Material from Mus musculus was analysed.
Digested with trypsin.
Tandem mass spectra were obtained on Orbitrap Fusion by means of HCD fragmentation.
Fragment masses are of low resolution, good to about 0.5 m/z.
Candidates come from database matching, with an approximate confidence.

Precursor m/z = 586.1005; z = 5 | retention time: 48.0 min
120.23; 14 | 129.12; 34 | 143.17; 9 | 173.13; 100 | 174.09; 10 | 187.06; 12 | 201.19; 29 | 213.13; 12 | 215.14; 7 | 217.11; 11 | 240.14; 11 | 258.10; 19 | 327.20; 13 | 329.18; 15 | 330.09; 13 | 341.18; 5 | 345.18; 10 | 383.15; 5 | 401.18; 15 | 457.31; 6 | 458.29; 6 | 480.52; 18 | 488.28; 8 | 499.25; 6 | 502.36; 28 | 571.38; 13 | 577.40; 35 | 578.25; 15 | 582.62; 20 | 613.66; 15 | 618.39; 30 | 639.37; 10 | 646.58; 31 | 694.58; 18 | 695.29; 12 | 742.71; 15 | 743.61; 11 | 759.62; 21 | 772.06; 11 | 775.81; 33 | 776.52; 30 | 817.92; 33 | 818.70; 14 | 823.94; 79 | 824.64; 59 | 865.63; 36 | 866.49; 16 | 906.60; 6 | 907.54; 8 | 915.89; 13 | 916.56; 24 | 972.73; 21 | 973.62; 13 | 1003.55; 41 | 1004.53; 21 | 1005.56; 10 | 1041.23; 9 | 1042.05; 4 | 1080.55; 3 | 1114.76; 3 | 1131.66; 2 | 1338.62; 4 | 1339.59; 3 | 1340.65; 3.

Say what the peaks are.
y3 +GPR	329.18
y4 +K	457.31
y5 +N	571.38
y8 +FTS	906.60
y9 +P	1003.55
y9 2+	502.36
y10 +K	1131.66
y12 2+ +EE	695.29
y15 2+ +PDQ	865.63
y15 3+	577.40
y16 2+ +T	915.89
y17 2+ +L	972.73
y18 2+ +H	1041.23
y18 3+	694.58
y20 3+ +PF	775.81
y22 3+ +GS	823.94
b3 +SGI	258.10
b4 +S	345.18
b4 2+	173.13
b5 +L	458.29
b3-H2O	240.14
b4-H2O	327.20
y13 2+ or y7	759.62
precursor-H2O 5+	582.62
imm. F	120.23
y9 isotope	1004.53

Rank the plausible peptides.
SGISLGSPFHLTPDQEEKPFTSNKGPR
How sure: 0.99
Lower-ranked matches: -

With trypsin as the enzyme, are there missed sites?
Cleavage was missed after K24, for a total of 1.